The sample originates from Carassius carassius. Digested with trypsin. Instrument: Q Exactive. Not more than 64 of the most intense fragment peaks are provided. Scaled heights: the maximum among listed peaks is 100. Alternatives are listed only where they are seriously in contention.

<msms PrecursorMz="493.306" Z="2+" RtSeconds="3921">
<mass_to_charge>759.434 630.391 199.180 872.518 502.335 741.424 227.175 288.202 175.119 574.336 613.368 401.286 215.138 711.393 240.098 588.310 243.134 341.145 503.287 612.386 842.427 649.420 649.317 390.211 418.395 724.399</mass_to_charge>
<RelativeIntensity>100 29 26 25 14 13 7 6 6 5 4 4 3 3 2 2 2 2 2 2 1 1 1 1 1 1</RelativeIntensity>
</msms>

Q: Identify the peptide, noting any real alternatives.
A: LLEQTILR
How sure: firm

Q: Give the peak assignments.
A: 759.434: y6; 630.391: y5; 199.180: a2; 872.518: y7; 502.335: y4; 741.424: y6-H2O; 227.175: b2; 288.202: y2; 175.119: y1; 613.368: y5-NH3; 401.286: y3; 215.138: internal TI; 243.134: internal LE; 612.386: y5-H2O

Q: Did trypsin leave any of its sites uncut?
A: Zero.

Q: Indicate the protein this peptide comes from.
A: Paralemmin-1 (LOC113117335, A0A6P6R945, Carassius auratus), residues 76 to 83.

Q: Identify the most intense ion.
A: Peak m/z 759.434 -> y6: the last 6 residues (EQTILR), charge 1+.